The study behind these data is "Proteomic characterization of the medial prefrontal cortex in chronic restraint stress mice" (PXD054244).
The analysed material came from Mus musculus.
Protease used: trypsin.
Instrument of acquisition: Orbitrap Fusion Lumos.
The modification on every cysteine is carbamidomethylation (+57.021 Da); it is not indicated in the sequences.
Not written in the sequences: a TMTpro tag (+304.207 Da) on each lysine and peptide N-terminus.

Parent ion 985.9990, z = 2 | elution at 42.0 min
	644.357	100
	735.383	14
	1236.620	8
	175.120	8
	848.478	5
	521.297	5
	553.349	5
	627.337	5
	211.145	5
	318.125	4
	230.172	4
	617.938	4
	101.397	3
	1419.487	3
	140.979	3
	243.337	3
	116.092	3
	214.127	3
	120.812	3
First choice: SEVDLYNSDPLVCR
Estimated confidence: 90%
PTMs: only the fixed ones; Formula: C78[13C]7H136N20[15N]2O29S; Explained intensity: 82%; Bonds covered: 5 of 13; From protein: Monoglyceride lipase (Mgll, O35678); Location: 189-202; Neutral mass: 1969.983 Da
Identified fragments: y5 = 644.357; b4 = 735.383; y10 = 1236.620; y1 = 175.120; b5 = 848.478; b2 = 521.297; y5-NH3 = 627.337; internal PL = 211.145; y2-NH3 = 318.125